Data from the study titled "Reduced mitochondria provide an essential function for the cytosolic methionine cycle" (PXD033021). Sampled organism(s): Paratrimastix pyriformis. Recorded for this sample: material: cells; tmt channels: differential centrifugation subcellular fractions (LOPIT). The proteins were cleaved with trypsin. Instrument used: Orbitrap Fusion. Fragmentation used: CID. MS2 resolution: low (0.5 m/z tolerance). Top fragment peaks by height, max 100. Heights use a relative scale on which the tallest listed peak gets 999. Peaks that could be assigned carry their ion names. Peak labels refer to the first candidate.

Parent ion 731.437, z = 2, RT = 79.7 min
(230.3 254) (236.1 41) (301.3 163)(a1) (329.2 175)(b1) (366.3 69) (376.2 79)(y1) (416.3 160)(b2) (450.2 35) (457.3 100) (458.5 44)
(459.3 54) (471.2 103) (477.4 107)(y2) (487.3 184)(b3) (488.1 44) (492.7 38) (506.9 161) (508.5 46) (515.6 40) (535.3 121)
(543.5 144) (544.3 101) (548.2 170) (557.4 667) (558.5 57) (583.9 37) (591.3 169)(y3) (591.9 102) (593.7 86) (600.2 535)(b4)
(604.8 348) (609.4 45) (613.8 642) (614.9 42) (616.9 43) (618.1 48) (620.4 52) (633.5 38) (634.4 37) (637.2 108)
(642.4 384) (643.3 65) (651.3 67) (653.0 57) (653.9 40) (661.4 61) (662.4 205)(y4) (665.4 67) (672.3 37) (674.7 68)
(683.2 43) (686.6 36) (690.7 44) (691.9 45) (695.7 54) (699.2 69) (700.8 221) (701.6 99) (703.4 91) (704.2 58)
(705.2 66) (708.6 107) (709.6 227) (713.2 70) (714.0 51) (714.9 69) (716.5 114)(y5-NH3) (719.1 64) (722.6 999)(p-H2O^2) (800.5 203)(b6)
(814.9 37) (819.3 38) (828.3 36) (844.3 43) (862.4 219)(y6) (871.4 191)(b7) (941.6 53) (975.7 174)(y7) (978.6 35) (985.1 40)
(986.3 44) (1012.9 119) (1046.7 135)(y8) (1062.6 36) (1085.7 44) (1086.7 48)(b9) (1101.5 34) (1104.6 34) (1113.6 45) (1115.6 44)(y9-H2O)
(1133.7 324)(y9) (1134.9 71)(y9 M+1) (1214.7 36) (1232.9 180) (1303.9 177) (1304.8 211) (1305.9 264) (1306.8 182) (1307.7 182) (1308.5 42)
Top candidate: [TMT6plex]-VSALEAANTK[TMT6plex]
Conf.: confident, 99%
Alternatives: none in contention
PTMs: a TMT 6/10/11-plex tag on the N-terminus and a TMT 6/10/11-plex tag on K10
Share of listed intensity explained: 35%
Bond coverage: 8 of 9
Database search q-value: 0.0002
Protein match: Viral life cyclerelated protein (PAPYR_4930, A0ABQ8UIS8)
Protein positions: 653-662
Protein's organism: Paratrimastix pyriformis
Measured neutral mass: 1460.859 Da
Order taken from the database: E5-A6